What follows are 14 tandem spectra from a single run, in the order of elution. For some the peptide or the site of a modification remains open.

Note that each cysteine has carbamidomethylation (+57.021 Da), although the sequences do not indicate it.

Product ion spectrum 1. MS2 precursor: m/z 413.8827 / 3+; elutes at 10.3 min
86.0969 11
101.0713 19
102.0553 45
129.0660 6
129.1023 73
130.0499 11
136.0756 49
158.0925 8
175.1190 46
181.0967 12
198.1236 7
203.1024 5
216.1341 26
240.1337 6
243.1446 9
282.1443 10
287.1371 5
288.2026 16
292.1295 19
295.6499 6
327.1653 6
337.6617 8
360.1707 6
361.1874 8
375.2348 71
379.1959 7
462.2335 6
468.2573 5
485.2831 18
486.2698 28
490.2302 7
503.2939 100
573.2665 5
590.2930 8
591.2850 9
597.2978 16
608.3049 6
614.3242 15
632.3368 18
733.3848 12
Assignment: SKYQTEQSLR 0.98
Modified residues: none; Theoretical neutral mass: 1238.6255 Da; Observed mass: 1238.626 Da; Order not shown by the fragments: S1-K2
Peaks accounted for: y1 175.1190; y2 288.2026; y3 375.2348; y4 503.2939; y5 632.3368; y6 733.3848; b2 216.1341; b3 379.1959; b5 608.3049; y1-NH3 158.0925; y4-H2O 485.2831; y4-NH3 486.2698; y4-H2O++ 243.1446; y5-H2O 614.3242; b2-H2O 198.1236; b3-H2O 361.1874; b3-H2O++ 181.0967; b4-NH3 490.2302; b5-H2O 590.2930; b5-H2O++ 295.6499; b6-H2O++ 360.1707; YQ internal 292.1295; immonium L/I 86.0969; immonium Q 101.0713; immonium E 102.0553; immonium Y 136.0756

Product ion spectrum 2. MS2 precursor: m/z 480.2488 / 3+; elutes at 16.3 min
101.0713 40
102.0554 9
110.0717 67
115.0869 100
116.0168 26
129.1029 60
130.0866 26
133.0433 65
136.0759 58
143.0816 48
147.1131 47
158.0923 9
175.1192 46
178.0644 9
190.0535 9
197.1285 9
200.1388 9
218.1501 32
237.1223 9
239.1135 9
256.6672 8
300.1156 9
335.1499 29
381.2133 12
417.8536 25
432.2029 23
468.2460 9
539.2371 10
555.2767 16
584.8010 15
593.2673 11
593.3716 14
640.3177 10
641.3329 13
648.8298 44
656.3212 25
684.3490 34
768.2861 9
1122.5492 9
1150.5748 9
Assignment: AAQRLQDTSSYAK 0.99
Modified residues: none; Theoretical neutral mass: 1437.7212 Da; Observed mass: 1437.725 Da; Order not shown by the fragments: R4-D7
Peaks accounted for: y1 147.1131; y2 218.1501; y3 381.2133; y4 468.2460; y5 555.2767; y6 656.3212; y10++ 584.8010; y11++ 648.8298; y12++ 684.3490; b2 143.0816; y1-H2O 129.1029; y1-NH3 130.0866; y2-H2O 200.1388; y10-H2O 1150.5748; y11-NH3++ 640.3177; a2 115.0869; immonium Q 101.0713; immonium Y 136.0759

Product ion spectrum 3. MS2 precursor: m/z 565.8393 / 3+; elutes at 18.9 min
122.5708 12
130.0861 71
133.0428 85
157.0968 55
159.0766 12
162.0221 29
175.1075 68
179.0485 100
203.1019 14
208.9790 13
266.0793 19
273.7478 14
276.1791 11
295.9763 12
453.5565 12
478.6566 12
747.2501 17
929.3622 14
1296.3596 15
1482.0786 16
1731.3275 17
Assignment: unidentified
Observed mass: 1694.496 Da

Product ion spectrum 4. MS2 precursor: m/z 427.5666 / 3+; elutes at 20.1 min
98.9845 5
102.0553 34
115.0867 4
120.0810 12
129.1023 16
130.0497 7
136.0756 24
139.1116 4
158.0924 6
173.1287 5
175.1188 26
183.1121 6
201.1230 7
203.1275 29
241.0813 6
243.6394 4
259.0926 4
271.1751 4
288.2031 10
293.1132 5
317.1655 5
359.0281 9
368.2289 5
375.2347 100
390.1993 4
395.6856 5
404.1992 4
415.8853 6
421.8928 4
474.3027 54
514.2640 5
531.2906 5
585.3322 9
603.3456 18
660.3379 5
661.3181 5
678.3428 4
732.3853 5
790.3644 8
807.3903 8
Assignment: KKYEEEVSLR 0.99
Modified residues: none; Theoretical neutral mass: 1279.6772 Da; Observed mass: 1279.678 Da; Order not shown by the fragments: Y3-E4
Peaks accounted for: y1 175.1188; y2 288.2031; y3 375.2347; y4 474.3027; y5 603.3456; y6 732.3853; b2++ 129.1023; b5 678.3428; b6 807.3903; b6++ 404.1992; y1-NH3 158.0924; y2-NH3 271.1751; y5-H2O 585.3322; b4-H2O 531.2906; b5-H2O 660.3379; b5-NH3 661.3181; b6-NH3 790.3644; b6-NH3++ 395.6856; precursor-NH3+++ 421.8928; SL-CO internal 173.1287; SL-H2O internal 183.1121; SL internal 201.1230; EE-H2O internal 241.0813; EE internal 259.0926; YE internal 293.1132; immonium E 102.0553; immonium Y 136.0756

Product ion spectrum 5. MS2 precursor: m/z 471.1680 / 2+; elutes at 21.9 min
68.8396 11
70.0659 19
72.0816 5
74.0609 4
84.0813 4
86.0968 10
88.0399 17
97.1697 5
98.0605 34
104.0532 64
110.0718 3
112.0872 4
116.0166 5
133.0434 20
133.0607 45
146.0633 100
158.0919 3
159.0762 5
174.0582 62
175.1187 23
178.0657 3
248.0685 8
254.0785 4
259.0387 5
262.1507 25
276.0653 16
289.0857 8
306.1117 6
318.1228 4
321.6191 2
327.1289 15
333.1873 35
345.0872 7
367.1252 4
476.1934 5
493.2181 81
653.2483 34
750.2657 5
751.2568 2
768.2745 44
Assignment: [Acetyl]-MDCCASR 0.99
Modified residues: acetylation on the N-terminus; Theoretical neutral mass: 940.3201 Da; Observed mass: 940.321 Da; Order not shown by the fragments: none
Peaks accounted for: y1 175.1187; y2 262.1507; y3 333.1873; y4 493.2181; y5 653.2483; y5++ 327.1289; y6 768.2745; b1 174.0582; b2 289.0857; y1-NH3 158.0919; y4-NH3 476.1934; y5-H2O++ 318.1228; y6-H2O 750.2657; a1 146.0633; AS internal 159.0762; DC-CO internal 248.0685; DC internal 276.0653; immonium D 88.0399; immonium M 104.0532; immonium R-NH3 112.0872; immonium C(cam) 133.0434

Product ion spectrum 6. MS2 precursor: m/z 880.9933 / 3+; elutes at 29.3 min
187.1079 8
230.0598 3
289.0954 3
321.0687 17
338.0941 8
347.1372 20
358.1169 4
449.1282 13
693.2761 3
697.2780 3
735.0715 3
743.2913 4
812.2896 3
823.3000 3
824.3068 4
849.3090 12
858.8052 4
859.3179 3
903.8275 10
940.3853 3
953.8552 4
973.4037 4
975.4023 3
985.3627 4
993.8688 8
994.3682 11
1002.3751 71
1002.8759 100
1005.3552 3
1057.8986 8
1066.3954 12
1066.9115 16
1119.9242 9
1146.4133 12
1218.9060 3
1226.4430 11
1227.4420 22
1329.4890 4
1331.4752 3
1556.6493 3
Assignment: no peptide assigned
Observed mass: 2639.958 Da

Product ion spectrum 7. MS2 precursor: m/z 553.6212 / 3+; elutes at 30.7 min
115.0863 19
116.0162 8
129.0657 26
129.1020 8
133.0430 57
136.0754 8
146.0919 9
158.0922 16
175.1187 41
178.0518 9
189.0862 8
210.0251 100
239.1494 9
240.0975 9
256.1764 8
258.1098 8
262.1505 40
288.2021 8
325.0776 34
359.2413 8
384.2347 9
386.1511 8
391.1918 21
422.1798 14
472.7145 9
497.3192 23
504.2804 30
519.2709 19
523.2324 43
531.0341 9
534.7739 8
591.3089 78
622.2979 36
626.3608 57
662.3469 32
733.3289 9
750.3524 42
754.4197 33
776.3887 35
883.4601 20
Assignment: VRQLEQENASLESR 0.99
Modified residues: none; Theoretical neutral mass: 1657.8384 Da; Observed mass: 1657.842 Da; Order not shown by the fragments: V1-R2
Peaks accounted for: y1 175.1187; y2 262.1505; y3 391.1918; y4 504.2804; y5 591.3089; y6 662.3469; y7 776.3887; b2 256.1764; b3 384.2347; b4 497.3192; b5 626.3608; b6 754.4197; b7 883.4601; b9++ 534.7739; y1-NH3 158.0922; b2-NH3 239.1494; EQ-H2O internal 240.0975; EQ internal 258.1098
Apparently also in the isolation window: TSCVSNPCQVTCSR, charge 3, m/z 552.57; its peaks: b2 189.0862; y3 422.1798; y4 523.2324; y5 622.2979; y6 750.3524

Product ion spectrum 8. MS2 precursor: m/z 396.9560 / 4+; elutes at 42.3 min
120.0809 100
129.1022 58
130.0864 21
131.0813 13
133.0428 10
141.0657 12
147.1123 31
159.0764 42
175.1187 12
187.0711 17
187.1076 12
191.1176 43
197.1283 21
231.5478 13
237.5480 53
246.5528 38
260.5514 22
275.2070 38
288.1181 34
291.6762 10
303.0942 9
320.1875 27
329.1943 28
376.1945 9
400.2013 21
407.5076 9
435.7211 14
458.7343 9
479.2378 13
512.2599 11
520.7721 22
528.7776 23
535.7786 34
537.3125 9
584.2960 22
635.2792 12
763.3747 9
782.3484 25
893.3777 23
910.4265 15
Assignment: TGEIQFSREFDKK 0.99
Modified residues: none; Theoretical neutral mass: 1583.7944 Da; Observed mass: 1583.795 Da; Order not shown by the fragments: T1-G2, I4-Q5, F6-S7, R8-E9, F10-D11
Peaks accounted for: y1 147.1123; y2 275.2070; y4 537.3125; y8++ 528.7776; b2 159.0764; b3 288.1181; b7 763.3747; y1-H2O 129.1022; y1-NH3 130.0864; y3-NH3++ 187.1076; y9-NH3++ 584.2960; b2-H2O 141.0657; a2 131.0813; immonium F 120.0809

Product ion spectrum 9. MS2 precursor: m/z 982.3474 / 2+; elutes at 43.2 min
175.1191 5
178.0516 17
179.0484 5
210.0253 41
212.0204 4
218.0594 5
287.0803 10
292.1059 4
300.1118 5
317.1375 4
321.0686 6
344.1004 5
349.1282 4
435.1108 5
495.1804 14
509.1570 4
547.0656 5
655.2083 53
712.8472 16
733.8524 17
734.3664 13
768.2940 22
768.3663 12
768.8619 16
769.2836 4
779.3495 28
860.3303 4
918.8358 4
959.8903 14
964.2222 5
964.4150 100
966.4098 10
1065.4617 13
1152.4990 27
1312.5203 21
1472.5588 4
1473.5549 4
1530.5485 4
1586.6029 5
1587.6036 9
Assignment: GCCGGCCSTPVICCCR 0.99
Modified residues: only the fixed ones; Theoretical neutral mass: 1962.6756 Da; Observed mass: 1962.680 Da; Order not shown by the fragments: G1-C2, P10-V11
Peaks accounted for: y1 175.1191; y3 495.1804; y4 655.2083; y5 768.2940; y7 964.4150; y8 1065.4617; y9 1152.4990; y10 1312.5203; y11 1472.5588; y13 1586.6029; b2 218.0594; b4 435.1108; y2-H2O 317.1375; CC internal 321.0686; y11 isotope 1473.5549; y13 isotope 1587.6036

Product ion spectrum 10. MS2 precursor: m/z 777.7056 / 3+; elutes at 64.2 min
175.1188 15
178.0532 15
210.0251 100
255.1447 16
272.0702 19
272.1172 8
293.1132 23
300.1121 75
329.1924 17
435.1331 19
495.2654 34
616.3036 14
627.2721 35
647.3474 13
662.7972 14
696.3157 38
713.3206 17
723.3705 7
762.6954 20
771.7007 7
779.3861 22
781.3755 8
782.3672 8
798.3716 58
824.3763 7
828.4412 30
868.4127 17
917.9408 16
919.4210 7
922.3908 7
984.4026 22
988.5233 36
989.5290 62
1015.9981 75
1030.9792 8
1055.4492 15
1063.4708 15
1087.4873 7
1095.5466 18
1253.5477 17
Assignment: unassigned
Observed mass: 2330.095 Da

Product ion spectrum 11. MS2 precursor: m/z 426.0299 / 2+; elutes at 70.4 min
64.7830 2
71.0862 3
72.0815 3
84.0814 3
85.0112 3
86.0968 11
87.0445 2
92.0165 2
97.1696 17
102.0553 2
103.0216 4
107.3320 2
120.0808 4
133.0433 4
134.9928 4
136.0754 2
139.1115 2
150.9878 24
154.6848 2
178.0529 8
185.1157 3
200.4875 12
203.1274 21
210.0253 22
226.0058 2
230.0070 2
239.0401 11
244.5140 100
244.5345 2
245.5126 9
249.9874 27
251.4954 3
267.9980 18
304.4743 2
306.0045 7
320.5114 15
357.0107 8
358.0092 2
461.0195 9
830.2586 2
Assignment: no peptide assigned
Observed mass: 850.045 Da

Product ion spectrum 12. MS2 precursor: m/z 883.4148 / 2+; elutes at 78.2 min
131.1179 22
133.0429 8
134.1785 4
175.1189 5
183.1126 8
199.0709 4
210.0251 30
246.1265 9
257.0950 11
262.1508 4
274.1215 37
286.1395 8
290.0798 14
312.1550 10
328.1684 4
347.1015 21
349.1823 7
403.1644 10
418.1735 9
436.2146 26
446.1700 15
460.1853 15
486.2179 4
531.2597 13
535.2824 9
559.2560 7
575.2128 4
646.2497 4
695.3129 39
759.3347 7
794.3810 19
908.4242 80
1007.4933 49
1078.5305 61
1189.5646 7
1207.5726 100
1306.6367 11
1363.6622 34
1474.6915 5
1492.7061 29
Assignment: LCEGVEAVNVCVSSSR 0.99
Modified residues: only the fixed ones; Theoretical neutral mass: 1764.8135 Da; Observed mass: 1764.815 Da; Order not shown by the fragments: L1-C2
Peaks accounted for: y1 175.1189; y2 262.1508; y3 349.1823; y4 436.2146; y5 535.2824; y6 695.3129; y7 794.3810; y8 908.4242; y9 1007.4933; y10 1078.5305; y11 1207.5726; y12 1306.6367; y13 1363.6622; y14 1492.7061; b2 274.1215; b3 403.1644; b4 460.1853; b5 559.2560; b7 759.3347; y10-NH3++ 531.2597; y11-H2O 1189.5646; y14-H2O 1474.6915; a2 246.1265; EGV internal 286.1395; CE internal 290.0798; CEG internal 347.1015; CEGV internal 446.1700; immonium C(cam) 133.0429

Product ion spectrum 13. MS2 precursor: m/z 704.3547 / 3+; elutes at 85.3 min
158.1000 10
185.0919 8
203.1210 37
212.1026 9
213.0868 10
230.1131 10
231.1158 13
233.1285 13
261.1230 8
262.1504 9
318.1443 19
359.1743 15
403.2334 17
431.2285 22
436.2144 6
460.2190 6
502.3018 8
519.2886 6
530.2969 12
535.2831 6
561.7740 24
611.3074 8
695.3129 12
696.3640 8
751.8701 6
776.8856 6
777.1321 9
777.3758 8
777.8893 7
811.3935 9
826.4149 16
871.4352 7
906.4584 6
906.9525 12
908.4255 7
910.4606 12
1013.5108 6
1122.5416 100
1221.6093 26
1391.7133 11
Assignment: MVQTPYGIVPDVYEKESR 0.99
Modified residues: none; Theoretical neutral mass: 2110.0405 Da; Observed mass: 2110.042 Da; Order not shown by the fragments: M1-V2, G7-I8, P10-D11, Y13-E14, K15-E16, S17-R18
Peaks accounted for: y2 262.1504; y4 519.2886; y6 811.3935; y7 910.4606; y9 1122.5416; y9++ 561.7740; y10 1221.6093; y10++ 611.3074; y12 1391.7133; y12++ 696.3640; y13++ 777.8893; y14++ 826.4149; b2 231.1158; b3 359.1743; b4 460.2190; a2 203.1210; PD-CO internal 185.0919; QT-H2O internal 212.1026; PD internal 213.0868; QT internal 230.1131; PY-CO internal 233.1285; PY internal 261.1230; PYG internal 318.1443; PYGI internal 431.2285; PYGIV internal 530.2969

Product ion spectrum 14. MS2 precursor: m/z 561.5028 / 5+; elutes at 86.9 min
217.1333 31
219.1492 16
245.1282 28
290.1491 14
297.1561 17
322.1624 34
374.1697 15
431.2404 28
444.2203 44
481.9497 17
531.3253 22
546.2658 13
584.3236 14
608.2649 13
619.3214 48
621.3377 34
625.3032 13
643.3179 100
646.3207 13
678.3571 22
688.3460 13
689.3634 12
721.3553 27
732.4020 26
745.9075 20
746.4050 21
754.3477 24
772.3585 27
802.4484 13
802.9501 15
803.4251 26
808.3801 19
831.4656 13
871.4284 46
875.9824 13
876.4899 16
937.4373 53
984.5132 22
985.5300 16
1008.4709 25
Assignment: QSVFPFESGKPFKIQVLVEPDHFK 0.90
Modified residues: none; Theoretical neutral mass: 2802.4745 Da; Observed mass: 2802.478 Da; Order not shown by the fragments: Q1-V16, H22-K24
Peaks accounted for: y3 431.2404; y4 546.2658; y5 643.3179; y5++ 322.1624; y6 772.3585; y7 871.4284; y8 984.5132; y5-H2O 625.3032; y6-H2O 754.3477; b3-H2O 297.1561; b4-H2O 444.2203; b6-H2O 688.3460; PFE internal 374.1697; PFESGK internal 646.3207

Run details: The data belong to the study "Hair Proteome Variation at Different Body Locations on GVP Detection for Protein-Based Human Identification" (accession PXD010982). The sample was prepared from Homo sapiens. The study examines how the hair proteome varies between body locations (head, arm, pubic) and whether this affects detection of genetically variant peptides used for protein-based human identification. Single one-inch hairs from three individuals, four replicate hairs per body location, were analysed by bottom-up proteomics, including one replicate set prepared by protein/DNA co-extraction. Recorded for this sample: material: hair. The digest was prepared with trypsin. MS instrument: Q Exactive | fragmentation: HCD.